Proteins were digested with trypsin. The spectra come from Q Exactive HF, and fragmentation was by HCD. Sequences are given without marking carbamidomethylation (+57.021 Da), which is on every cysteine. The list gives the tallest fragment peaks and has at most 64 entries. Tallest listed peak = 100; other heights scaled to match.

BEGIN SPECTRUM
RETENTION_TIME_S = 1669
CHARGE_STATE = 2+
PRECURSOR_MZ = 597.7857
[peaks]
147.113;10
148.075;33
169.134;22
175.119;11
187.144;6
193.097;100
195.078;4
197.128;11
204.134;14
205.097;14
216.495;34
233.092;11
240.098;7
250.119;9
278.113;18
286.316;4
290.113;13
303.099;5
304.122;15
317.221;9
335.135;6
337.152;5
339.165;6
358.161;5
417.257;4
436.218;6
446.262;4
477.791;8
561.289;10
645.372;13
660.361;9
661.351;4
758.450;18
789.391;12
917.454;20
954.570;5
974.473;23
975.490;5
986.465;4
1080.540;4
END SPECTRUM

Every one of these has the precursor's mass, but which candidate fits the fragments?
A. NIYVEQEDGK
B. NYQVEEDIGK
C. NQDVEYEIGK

NYQVEEDIGK, candidate B.

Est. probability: 98%
Assignments: 147.11 is y1, 204.13 is y2, 317.22 is y3, 561.29 is y5, 789.39 is y7, 917.45 is y8, 1080.54 is y9, 278.11 is b2, 337.15 is y6-NH3 2+, 250.12 is a2, 358.16 is int(VEE)